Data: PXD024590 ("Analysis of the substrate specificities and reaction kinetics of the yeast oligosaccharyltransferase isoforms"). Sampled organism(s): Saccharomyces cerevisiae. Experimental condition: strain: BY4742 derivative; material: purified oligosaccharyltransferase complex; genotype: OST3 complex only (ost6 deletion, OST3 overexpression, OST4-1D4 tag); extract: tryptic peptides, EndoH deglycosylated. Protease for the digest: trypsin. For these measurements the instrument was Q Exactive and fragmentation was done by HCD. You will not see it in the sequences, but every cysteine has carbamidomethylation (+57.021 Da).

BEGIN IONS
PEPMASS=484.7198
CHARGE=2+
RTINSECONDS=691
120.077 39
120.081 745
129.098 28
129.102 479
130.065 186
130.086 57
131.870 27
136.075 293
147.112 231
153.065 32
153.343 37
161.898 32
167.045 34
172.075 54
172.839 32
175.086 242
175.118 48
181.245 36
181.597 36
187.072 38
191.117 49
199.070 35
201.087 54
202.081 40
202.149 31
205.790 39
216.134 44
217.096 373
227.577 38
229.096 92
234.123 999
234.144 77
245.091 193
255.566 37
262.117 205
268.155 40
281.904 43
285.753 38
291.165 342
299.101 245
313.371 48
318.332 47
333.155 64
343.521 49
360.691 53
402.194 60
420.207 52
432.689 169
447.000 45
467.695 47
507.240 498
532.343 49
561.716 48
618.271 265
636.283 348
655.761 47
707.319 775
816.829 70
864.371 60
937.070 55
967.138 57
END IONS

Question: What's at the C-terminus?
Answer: Lysine [K].

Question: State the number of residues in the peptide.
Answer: 9 residues.

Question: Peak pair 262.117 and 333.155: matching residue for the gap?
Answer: Gap 71.038: alanine (A), residue mass 71.037.

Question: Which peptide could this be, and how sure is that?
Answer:
1. NFAESEGSK (prob. 99%)

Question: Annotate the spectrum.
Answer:
  120.081 immonium F
  129.102 y1-18
  130.086 y1-17
  147.112 y1
  187.072 int(EG)
  201.087 int(AE)
  216.134 y2-18
  234.123 a2
  234.144 y2
  245.091 b2-17
  262.117 b2
  291.165 y3
  333.155 b3
  402.194 y4-18
  420.207 y4
  507.240 y5
  618.271 y6-18
  636.283 y6
  707.319 y7

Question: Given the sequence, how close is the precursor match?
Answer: With a calculated m/z of 484.7196, the error comes to +0.4 ppm.

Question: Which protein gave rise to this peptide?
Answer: Peroxisomal membrane protein PEX13 (PEX13, P80667), residues 225 to 233.